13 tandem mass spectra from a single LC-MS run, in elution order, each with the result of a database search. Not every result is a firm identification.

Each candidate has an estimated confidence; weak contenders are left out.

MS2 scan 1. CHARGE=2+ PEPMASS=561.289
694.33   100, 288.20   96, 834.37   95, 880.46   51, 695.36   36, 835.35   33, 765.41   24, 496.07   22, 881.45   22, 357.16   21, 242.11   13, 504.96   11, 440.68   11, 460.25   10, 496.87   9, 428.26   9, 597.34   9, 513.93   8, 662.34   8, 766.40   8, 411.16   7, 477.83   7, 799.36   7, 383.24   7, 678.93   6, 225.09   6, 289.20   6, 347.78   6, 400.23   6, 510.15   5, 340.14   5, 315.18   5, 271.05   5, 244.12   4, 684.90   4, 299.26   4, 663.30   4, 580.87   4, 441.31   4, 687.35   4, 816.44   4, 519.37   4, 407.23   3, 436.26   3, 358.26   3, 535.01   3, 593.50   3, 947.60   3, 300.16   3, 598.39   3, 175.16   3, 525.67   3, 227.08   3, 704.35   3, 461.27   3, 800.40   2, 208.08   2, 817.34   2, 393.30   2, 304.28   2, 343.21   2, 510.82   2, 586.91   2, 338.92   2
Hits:
1) LQDAPHGDLR (prob. 0.99)
Elemental formula: C47H76N16O16; Theoretical neutral mass: 1120.5625 Da; Measured neutral mass: 1120.563 Da; Order not fixed by the main ion series: G7-D8
Fragment assignments:
- y1+, 175.16
- y2+, 288.20
- y4+, 460.25
- y5+, 597.34
- y6+, 694.33
- y7+, 765.41
- y7++, 383.24
- y8+, 880.46
- y8++, 440.68
- y9++, 504.96
- b2+, 242.11
- b3+, 357.16
- b4+, 428.26
- b6+, 662.34
- b8+, 834.37
- b9+, 947.60
- b2-NH3+, 225.09
- b3-NH3+, 340.14
- b4-NH3+, 411.16
- b8-H2O+, 816.44
- a4+, 400.23
- b3+ iso1, 358.26
- y4+ iso1, 461.27
- y5+ iso1, 598.39
- b6+ iso1, 663.30
- y6+ iso1, 695.36
- y7+ iso1, 766.40
- b8+ iso1, 835.35
- y8+ iso1, 881.45

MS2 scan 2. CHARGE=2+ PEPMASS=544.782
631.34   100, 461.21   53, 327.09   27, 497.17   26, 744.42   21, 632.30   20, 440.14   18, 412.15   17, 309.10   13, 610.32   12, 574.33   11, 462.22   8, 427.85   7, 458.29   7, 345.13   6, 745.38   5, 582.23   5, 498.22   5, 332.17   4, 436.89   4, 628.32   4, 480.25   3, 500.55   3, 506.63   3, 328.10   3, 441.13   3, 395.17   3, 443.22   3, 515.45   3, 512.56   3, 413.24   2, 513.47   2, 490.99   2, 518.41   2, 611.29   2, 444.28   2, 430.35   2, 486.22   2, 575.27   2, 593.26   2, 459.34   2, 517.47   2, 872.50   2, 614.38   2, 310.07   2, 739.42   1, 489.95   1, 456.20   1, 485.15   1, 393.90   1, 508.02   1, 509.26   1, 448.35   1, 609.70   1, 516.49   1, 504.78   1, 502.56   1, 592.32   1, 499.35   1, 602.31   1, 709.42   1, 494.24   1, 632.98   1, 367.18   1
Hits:
1) ESQIGIENAK (prob. 0.99)
Elemental formula: C45H77N13O18; Theoretical neutral mass: 1087.5510 Da; Measured neutral mass: 1087.549 Da; Order not fixed by the main ion series: N8-K10
Fragment assignments:
- y3+, 332.17
- y4+, 461.21
- y5+, 574.33
- y6+, 631.34
- y7+, 744.42
- y8++, 436.89
- y9++, 480.25
- b3+, 345.13
- b4+, 458.29
- b6+, 628.32
- y4-H2O+, 443.22
- b3-H2O+, 327.09
- b4-H2O+, 440.14
- b5-H2O+, 497.17
- b6-H2O+, 610.32
- b4+ iso1, 459.34
- y4+ iso1, 462.22
- y5+ iso1, 575.27
- y6+ iso1, 632.30
- y7+ iso1, 745.38

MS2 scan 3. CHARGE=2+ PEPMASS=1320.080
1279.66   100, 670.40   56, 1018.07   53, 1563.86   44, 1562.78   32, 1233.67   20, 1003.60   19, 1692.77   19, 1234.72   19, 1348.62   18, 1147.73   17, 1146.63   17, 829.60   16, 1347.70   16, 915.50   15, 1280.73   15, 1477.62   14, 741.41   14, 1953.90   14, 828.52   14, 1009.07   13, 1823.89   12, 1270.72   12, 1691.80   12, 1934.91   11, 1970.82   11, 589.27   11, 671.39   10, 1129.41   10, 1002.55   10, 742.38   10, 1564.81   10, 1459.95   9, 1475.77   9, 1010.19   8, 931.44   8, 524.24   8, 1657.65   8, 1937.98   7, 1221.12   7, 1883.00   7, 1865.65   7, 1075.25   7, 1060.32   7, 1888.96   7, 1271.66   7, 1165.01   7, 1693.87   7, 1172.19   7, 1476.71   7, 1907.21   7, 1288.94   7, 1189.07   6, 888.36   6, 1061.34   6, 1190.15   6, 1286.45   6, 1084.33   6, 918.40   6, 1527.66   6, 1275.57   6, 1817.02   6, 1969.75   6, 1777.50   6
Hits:
1) QAMQM[Oxidation]PNMESQNSGSSSSAPAAAAAAK (prob. 0.50)
2) QAM[Oxidation]QMPNMESQNSGSSSSAPAAAAAAK (prob. 0.35)
3) QAMQMPNM[Oxidation]ESQNSGSSSSAPAAAAAAK (prob. 0.05)
Measured neutral mass: 2638.145 Da
Fragment assignments under the best match:
- y8+, 670.40
- y9+, 741.41
- y10+, 828.52
- y11+, 915.50
- y12+, 1002.55
- y14+, 1146.63
- y15+, 1233.67
- y16+, 1347.70
- y17+, 1475.77
- y18+, 1562.78
- y19+, 1691.80
- b19+, 1969.75
- b5-NH3+, 589.27
- b8-NH3+, 931.44
- b9-NH3+, 1060.32
- b11-NH3+, 1275.57
- y8+ iso1, 671.39
- y15+ iso1, 1234.72

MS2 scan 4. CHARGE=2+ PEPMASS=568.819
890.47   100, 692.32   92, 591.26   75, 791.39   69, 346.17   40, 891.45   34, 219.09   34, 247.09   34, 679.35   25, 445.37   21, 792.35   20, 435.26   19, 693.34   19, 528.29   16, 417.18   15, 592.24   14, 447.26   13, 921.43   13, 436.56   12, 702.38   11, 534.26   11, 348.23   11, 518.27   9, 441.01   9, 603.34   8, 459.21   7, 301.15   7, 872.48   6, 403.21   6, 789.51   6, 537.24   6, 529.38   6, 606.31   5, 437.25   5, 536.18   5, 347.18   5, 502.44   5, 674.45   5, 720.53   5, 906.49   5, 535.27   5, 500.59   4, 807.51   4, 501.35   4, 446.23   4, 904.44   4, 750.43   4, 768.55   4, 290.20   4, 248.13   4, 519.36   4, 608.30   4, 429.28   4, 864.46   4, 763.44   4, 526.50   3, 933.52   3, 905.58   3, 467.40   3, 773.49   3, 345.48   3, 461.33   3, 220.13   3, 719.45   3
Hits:
1) FVVVTGVSGSGK (prob. 0.99)
Elemental formula: C51H85N13O16; Theoretical neutral mass: 1135.6237 Da; Measured neutral mass: 1135.623 Da; Order not fixed by the main ion series: F1-V2, G9-S10, G11-K12
Fragment assignments:
- y4+, 348.23
- y5+, 435.26
- y6+, 534.26
- y7+, 591.26
- y8+, 692.32
- y9+, 791.39
- y10+, 890.47
- b2+, 247.09
- b3+, 346.17
- b4+, 445.37
- b6+, 603.34
- b7+, 702.38
- b8+, 789.51
- b10+, 933.52
- y10-H2O+, 872.48
- b5-H2O+, 528.29
- a2+, 219.09
- a5+, 518.27
- y5-H2O+ or a4+, 417.18
- b4+ iso1, 446.23
- b5-H2O+ iso1, 529.38
- y6+ iso1, 535.27
- y7+ iso1, 592.24
- y8+ iso1, 693.34
- y9+ iso1, 792.35
- y10+ iso1, 891.45

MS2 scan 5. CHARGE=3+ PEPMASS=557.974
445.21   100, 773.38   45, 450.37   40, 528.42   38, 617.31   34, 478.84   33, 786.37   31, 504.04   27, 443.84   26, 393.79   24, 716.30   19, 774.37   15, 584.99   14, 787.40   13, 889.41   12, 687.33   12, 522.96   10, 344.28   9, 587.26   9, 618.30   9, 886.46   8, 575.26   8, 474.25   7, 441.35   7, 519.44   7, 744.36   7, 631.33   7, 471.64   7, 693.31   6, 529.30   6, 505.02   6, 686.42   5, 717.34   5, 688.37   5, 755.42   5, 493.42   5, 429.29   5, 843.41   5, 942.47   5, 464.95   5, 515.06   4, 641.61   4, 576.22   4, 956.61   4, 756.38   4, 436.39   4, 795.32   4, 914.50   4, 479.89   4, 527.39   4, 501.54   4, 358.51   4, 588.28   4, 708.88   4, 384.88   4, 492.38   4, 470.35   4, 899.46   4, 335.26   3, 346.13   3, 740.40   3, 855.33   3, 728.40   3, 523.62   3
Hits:
1) FRPNTAVIGVINNEK (prob. 0.90)
Elemental formula: C74H122N22O22; Theoretical neutral mass: 1670.9104 Da; Measured neutral mass: 1670.900 Da; Order not fixed by the main ion series: F1-A6, N12-K15
Fragment assignments:
- y5+, 617.31
- y6+, 716.30
- y7+, 773.38
- y8+, 886.46
- y8++, 443.84
- b6+, 687.33
- b6++, 344.28
- b7+, 786.37
- b7++, 393.79
- b8+, 899.46
- b8++, 450.37
- b9+, 956.61
- b9++, 478.84
- b10++, 528.42
- b11++, 584.99
- y5+ iso1, 618.30
- b6+ iso1, 688.37
- y6+ iso1, 717.34
- y7+ iso1, 774.37
- b7+ iso1, 787.40

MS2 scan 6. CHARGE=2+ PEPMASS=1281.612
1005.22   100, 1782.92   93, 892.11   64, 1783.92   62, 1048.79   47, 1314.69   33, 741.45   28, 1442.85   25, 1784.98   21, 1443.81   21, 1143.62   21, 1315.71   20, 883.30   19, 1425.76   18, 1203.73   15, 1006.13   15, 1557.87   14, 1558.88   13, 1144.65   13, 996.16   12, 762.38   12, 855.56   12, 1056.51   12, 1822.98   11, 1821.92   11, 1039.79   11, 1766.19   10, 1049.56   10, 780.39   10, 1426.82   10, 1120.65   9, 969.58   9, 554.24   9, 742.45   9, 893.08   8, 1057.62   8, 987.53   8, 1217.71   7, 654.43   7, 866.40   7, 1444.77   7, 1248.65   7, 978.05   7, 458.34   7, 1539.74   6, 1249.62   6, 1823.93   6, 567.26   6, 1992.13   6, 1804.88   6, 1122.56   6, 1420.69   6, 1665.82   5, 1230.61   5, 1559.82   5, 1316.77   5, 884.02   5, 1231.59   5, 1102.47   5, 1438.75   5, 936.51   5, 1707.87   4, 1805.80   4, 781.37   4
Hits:
1) GVYFSPEPQDQGNSSNNPSVITPK (prob. 0.99)
Elemental formula: C111H168N30O40; Theoretical neutral mass: 2561.2034 Da; Measured neutral mass: 2561.209 Da; Order not fixed by the main ion series: G1-V2, Y3-F4, P6-E7, P8-Q9, G12-N13, P18-V20, I21-K24
Fragment assignments:
- y4+, 458.34
- y7+, 741.45
- y8+, 855.56
- y9+, 969.58
- y10+, 1056.51
- y11+, 1143.62
- y13+, 1314.69
- y14+, 1442.85
- y15+, 1557.87
- y17+, 1782.92
- y17++, 892.11
- y19++, 1005.22
- y20++, 1048.79
- y22++, 1203.73
- b5+, 554.24
- b7+, 780.39
- b10+, 1120.65
- b11+, 1248.65
- b16+, 1707.87
- b17+, 1821.92
- y14-NH3+, 1425.76
- y15-H2O+, 1539.74
- y19-NH3+, 1992.13
- y19-H2O++, 996.16
- b7-H2O+, 762.38
- b9-H2O+, 987.53
- b10-H2O+, 1102.47
- b11-H2O+, 1230.61
- b17-NH3+, 1804.88
- y20-H2O++ or y10-NH3+, 1039.79
- y7+ iso1, 742.45
- b7+ iso1, 781.37
- y10+ iso1, 1057.62
- y11+ iso1, 1144.65
- b11+ iso1, 1249.62
- y13+ iso1, 1315.71
- y14-NH3+ iso1, 1426.82
- y14+ iso1, 1443.81
- y15+ iso1, 1558.88
- y17+ iso1, 1783.92
- b17-NH3+ iso1, 1805.80
- b17+ iso1, 1822.98

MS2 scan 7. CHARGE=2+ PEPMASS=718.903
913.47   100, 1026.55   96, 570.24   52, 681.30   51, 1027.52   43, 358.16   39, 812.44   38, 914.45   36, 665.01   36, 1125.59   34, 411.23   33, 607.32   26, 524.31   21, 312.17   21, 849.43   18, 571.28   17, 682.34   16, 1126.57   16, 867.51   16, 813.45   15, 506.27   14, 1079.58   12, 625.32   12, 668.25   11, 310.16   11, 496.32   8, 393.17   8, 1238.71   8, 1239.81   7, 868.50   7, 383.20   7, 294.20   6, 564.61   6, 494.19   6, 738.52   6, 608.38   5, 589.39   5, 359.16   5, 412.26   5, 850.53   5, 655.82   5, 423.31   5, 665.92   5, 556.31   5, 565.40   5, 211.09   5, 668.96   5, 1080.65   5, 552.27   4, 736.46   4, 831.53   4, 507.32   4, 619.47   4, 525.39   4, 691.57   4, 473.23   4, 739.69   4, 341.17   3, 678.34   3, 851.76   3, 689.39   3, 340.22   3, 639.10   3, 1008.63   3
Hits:
1) TPIVITIEPDPNK (prob. 0.99)
Elemental formula: C65H109N15O21; Theoretical neutral mass: 1435.7922 Da; Measured neutral mass: 1435.791 Da; Order not fixed by the main ion series: P11-K13
Fragment assignments:
- y3+, 358.16
- y4+, 473.23
- y5+, 570.24
- y7+, 812.44
- y8+, 913.47
- y9+, 1026.55
- y10+, 1125.59
- y11+, 1238.71
- y12++, 668.25
- b3+, 312.17
- b4+, 411.23
- b5+, 524.31
- b6+, 625.32
- b7+, 738.52
- b8+, 867.51
- b10+, 1079.58
- y3-H2O+, 340.22
- y5-H2O+, 552.27
- b3-H2O+, 294.20
- b4-H2O+, 393.17
- b5-H2O+, 506.27
- b6-H2O+, 607.32
- b8-H2O+, 849.43
- a4+, 383.20
- a5+, 496.32
- y3+ iso1, 359.16
- b4+ iso1, 412.26
- b5+ iso1, 525.39
- y5+ iso1, 571.28
- b6-H2O+ iso1, 608.38
- y7+ iso1, 813.45
- b8-H2O+ iso1, 850.53
- b8+ iso1, 868.50
- y8+ iso1, 914.45
- y9+ iso1, 1027.52
- b10+ iso1, 1080.65
- y10+ iso1, 1126.57
- y11+ iso1, 1239.81

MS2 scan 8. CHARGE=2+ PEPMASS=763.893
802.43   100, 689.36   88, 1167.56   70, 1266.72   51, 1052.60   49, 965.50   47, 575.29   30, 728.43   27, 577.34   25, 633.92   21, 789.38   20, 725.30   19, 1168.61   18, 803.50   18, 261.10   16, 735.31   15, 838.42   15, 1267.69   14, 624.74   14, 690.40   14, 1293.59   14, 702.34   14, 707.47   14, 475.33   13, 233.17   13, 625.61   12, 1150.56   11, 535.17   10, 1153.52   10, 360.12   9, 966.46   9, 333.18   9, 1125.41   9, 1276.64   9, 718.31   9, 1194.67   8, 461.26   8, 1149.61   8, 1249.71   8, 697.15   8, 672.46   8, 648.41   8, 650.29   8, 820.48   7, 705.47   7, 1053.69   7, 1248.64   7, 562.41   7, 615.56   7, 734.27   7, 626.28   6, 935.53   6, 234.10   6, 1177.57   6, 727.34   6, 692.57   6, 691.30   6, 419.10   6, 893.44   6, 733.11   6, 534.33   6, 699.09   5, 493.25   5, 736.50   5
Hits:
1) FLVDSYLNNQVSK (prob. 0.99)
Elemental formula: C69H107N17O22; Theoretical neutral mass: 1525.7777 Da; Measured neutral mass: 1525.771 Da; Order not fixed by the main ion series: F1-L2, S12-K13
Fragment assignments:
- y2+, 234.10
- y3+, 333.18
- y4+, 461.26
- y5+, 575.29
- y6+, 689.36
- y7+, 802.43
- y8+, 965.50
- y9+, 1052.60
- y10+, 1167.56
- y11+, 1266.72
- y11++, 633.92
- b2+, 261.10
- b3+, 360.12
- b4+, 475.33
- b5+, 562.41
- b6+, 725.30
- b7+, 838.42
- b10+, 1194.67
- b11+, 1293.59
- y10-H2O+, 1149.61
- y10-NH3+, 1150.56
- y11-H2O+, 1248.64
- b7-H2O+, 820.48
- b8-NH3+, 935.53
- b10-NH3+, 1177.57
- b11-NH3+, 1276.64
- a2+, 233.17
- a5+, 534.33
- y7+ iso1, 803.50
- y8+ iso1, 966.46
- y9+ iso1, 1053.69
- y10+ iso1, 1168.61
- y11+ iso1, 1267.69

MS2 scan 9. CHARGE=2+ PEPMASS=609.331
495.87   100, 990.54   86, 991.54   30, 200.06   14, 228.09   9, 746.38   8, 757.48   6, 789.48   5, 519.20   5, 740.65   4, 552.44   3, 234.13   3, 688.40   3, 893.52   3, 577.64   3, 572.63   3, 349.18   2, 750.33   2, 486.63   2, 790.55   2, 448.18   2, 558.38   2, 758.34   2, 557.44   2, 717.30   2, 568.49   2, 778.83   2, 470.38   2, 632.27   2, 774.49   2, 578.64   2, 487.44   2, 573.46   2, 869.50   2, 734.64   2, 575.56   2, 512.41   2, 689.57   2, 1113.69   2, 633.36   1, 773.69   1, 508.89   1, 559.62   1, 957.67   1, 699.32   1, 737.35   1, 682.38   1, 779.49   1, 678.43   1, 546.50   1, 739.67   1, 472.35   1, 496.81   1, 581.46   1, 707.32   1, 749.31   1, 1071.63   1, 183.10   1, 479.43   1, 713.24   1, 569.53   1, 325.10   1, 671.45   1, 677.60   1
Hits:
1) NLPFNLAVDSK (prob. 0.99)
Elemental formula: C55H88N14O17; Theoretical neutral mass: 1216.6452 Da; Measured neutral mass: 1216.647 Da; Order not fixed by the main ion series: N5-L6, S10-K11
Fragment assignments:
- y2+, 234.13
- y3+, 349.18
- y4+, 448.18
- y5+, 519.20
- y7+, 746.38
- y8+, 893.52
- y9+, 990.54
- y9++, 495.87
- y10++, 552.44
- b2+, 228.09
- a2+, 200.06
- a5+, 558.38
- y9+ iso1, 991.54

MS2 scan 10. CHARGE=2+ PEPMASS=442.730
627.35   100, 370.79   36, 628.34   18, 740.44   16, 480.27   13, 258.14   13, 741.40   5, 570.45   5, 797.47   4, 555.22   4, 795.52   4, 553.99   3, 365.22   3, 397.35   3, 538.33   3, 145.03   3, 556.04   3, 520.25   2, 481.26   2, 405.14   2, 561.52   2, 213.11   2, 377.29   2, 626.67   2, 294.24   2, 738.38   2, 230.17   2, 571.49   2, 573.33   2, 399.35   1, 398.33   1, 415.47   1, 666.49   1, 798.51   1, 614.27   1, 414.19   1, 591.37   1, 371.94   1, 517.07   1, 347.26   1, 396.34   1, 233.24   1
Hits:
1) SGIFDAFK (prob. 0.99)
Elemental formula: C42H61N9O12; Theoretical neutral mass: 883.4440 Da; Measured neutral mass: 883.445 Da; Order not fixed by the main ion series: none
Fragment assignments:
- y2+, 294.24
- y3+, 365.22
- y4+, 480.27
- y5+, 627.35
- y6+, 740.44
- y6++, 370.79
- y7+, 797.47
- b2+, 145.03
- b3+, 258.14
- b4+, 405.14
- b5+, 520.25
- b7+, 738.38
- a4+, 377.29
- y4+ iso1, 481.26
- y5+ iso1, 628.34
- y6+ iso1, 741.40
- y7+ iso1, 798.51

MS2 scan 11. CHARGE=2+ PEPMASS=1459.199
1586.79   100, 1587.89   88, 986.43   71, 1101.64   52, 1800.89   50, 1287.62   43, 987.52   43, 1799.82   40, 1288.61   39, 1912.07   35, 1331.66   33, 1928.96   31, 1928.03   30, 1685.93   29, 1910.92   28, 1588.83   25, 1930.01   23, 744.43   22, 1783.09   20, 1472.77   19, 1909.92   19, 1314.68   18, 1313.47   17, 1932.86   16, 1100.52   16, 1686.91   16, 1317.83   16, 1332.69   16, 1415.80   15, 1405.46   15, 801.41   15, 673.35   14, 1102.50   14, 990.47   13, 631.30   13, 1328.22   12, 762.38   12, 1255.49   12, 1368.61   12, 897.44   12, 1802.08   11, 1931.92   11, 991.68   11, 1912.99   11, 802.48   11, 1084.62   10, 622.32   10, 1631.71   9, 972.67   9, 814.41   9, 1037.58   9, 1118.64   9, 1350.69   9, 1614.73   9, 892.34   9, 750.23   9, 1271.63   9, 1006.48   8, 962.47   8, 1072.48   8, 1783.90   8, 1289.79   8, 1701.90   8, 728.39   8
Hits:
1) FEGTDVIEVQNVNGQWDGQQNLVEAK (prob. 0.90)
Elemental formula: C126H193N35O45; Theoretical neutral mass: 2916.3890 Da; Measured neutral mass: 2916.383 Da; Order not fixed by the main ion series: F1-I7, E8-V9, G18-Q19, N21-K26
Fragment assignments:
- y6+, 673.35
- y7+, 801.41
- y9+, 986.43
- y10+, 1101.64
- y11+, 1287.62
- y12+, 1415.80
- y13+, 1472.77
- y14+, 1586.79
- y15+, 1685.93
- y16+, 1799.82
- y17+, 1928.03
- b7+, 762.38
- b9+, 990.47
- b10+, 1118.64
- b12+, 1331.66
- b17+, 1931.92
- y10-NH3+, 1084.62
- y17-H2O+, 1909.92
- y17-NH3+, 1910.92
- b6-H2O+, 631.30
- b7-H2O+, 744.43
- b9-H2O+, 972.67
- b10-H2O+, 1100.52
- b12-H2O+, 1313.47
- b12-NH3+, 1314.68
- a9+, 962.47
- y9+ iso1, 987.52
- y10+ iso1, 1102.50
- y11+ iso1, 1288.61
- b12+ iso1, 1332.69
- y14+ iso1, 1587.89
- y15+ iso1, 1686.91
- y16+ iso1, 1800.89
- y17-NH3+ iso1, 1912.07
- y17+ iso1, 1928.96
- b17+ iso1, 1932.86

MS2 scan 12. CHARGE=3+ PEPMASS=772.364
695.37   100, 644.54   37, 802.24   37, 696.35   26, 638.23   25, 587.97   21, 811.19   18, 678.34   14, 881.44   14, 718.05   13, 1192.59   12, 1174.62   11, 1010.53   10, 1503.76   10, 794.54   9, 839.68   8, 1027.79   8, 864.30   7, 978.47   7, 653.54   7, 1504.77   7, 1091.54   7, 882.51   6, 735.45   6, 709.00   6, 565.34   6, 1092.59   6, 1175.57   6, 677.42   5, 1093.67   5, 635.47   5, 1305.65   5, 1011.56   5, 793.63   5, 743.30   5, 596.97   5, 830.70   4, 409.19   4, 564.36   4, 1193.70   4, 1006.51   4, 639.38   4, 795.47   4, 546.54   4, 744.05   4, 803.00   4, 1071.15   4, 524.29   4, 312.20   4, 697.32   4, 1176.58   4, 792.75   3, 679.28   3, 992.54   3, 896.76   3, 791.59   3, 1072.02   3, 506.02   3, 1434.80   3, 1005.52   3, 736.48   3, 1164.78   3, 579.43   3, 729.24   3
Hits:
1) IDGSTNFENLTIESVGNDFSR (prob. 0.99)
Elemental formula: C98H151N27O38; Theoretical neutral mass: 2314.0713 Da; Measured neutral mass: 2314.070 Da; Order not fixed by the main ion series: I1-F7, E8-N9
Fragment assignments:
- y3+, 409.19
- y4+, 524.29
- y5+, 638.23
- y6+, 695.37
- y7+, 794.54
- y8+, 881.44
- y9+, 1010.53
- b7+, 735.45
- b9+, 978.47
- b10+, 1091.54
- b11+, 1192.59
- b11++, 596.97
- b12+, 1305.65
- b12++, 653.54
- b13+, 1434.80
- b13++, 718.05
- b15++, 811.19
- b16++, 839.68
- b19++, 1027.79
- b20++, 1071.15
- y6-H2O+, 677.42
- y6-NH3+, 678.34
- y9-H2O+, 992.54
- y18-H2O++, 1006.51
- b11-H2O+, 1174.62
- b11-H2O++, 587.97
- b12-H2O++, 644.54
- b13-H2O++, 709.00
- b14-H2O+, 1503.76
- b15-H2O++, 802.24
- y5+ iso1, 639.38
- y6-NH3+ iso1, 679.28
- y6+ iso1, 696.35
- b7+ iso1, 736.48
- y7+ iso1, 795.47
- y8+ iso1, 882.51
- y9+ iso1, 1011.56
- b11+ iso1, 1193.70
- b14-H2O+ iso1, 1504.77

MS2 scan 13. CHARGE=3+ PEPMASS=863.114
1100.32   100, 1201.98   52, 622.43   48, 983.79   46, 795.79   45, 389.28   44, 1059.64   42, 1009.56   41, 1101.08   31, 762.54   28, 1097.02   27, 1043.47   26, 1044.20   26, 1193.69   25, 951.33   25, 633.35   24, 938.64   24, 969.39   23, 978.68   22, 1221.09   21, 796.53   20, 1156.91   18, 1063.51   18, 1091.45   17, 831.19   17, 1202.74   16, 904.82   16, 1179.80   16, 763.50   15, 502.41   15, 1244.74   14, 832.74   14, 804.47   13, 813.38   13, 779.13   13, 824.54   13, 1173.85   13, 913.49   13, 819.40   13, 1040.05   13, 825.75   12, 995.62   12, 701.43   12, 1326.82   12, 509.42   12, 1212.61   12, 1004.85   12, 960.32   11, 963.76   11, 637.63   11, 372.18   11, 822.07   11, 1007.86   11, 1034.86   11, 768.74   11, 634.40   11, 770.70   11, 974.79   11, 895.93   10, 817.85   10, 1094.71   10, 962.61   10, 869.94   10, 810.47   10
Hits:
1) GQPILIGTSQVVDSETLSEMLNQK (prob. 0.99)
Elemental formula: C110H187N29O40S; Theoretical neutral mass: 2586.3211 Da; Measured neutral mass: 2586.320 Da; Order not fixed by the main ion series: G1-Q2, P3-L5, G7-Q10, D13-E15, N22-Q23
Fragment assignments:
- y3+, 389.28
- y4+, 502.41
- y5+, 633.35
- y8+, 962.61
- y9+, 1063.51
- y18++, 983.79
- y19++, 1040.05
- y22++, 1201.98
- b5+, 509.42
- b6+, 622.43
- b10+, 995.62
- b11+, 1094.71
- b12+, 1193.69
- b16++, 813.38
- b17++, 869.94
- b18++, 913.49
- b20++, 1043.47
- b21++, 1100.32
- b23++, 1221.09
- y3-NH3+, 372.18
- b16-H2O++, 804.47
- y6+ or b8-H2O+, 762.54
- y5+ iso1, 634.40

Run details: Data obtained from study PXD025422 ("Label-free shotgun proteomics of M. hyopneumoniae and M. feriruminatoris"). The study's record names Mesomycoplasma hyopneumoniae 232 and Mycoplasma feriruminatoris. Recorded for this sample: strain: 232; material: cells; medium: Hayflick medium without glucose with 0.5% sodium pyruvate; time: 48 h growth. The peptides come from proteins digested with trypsin. For these measurements the instrument was LTQ Orbitrap Velos and fragmentation was done by CID. Fragments were measured at unit resolution, so match them within 0.5 m/z.